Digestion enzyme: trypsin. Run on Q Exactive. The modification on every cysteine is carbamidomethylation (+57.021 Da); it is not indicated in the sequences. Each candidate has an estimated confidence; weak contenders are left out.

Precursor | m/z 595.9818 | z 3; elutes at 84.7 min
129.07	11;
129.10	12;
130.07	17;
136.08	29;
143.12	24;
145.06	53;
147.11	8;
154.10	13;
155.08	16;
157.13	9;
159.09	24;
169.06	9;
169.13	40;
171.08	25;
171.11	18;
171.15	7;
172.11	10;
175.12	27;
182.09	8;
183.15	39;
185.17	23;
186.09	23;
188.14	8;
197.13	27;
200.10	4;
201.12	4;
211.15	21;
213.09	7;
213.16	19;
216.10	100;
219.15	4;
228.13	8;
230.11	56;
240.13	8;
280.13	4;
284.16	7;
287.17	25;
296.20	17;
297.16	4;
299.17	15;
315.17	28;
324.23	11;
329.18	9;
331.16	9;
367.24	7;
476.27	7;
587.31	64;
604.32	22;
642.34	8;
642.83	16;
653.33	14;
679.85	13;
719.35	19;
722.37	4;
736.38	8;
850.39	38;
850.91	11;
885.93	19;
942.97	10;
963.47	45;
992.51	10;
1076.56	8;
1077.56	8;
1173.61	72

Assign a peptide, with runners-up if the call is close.
SGAVLGQPILMDWKDR (very strong, 99%)

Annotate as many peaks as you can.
[(175.12, "y1"), (604.32, "y4"), (719.35, "y5"), (850.39, "y6"), (963.47, "y7"), (1076.56, "y8"), (1173.61, "y9"), (587.31, "y9++"), (679.85, "y11++"), (736.38, "y12++"), (145.06, "b2"), (216.10, "b3"), (315.17, "b4"), (642.34, "y10-H2O++"), (642.83, "y10-NH3++"), (297.16, "b4-H2O"), (287.17, "a4"), (129.07, "int. GA"), (143.12, "int. AV-CO"), (171.11, "int. AV"), (183.15, "int. PI-CO"), (185.17, "int. VL-CO"), (186.09, "int. GQ"), (211.15, "int. PI"), (213.16, "int. VL"), (228.13, "int. GAV"), (299.17, "int. LGQ"), (324.23, "int. PIL"), (159.09, "immonium W"), (1077.56, "y8 isotope")]

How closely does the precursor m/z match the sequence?
The calculated m/z is 595.9821, so the error is -0.4 ppm.

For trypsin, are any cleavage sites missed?
missed=1; after K14.

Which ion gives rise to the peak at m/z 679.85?
For m/z 679.85, the assignment is y11++: the last 11 residues (GQPILMDWKDR), charge 2+.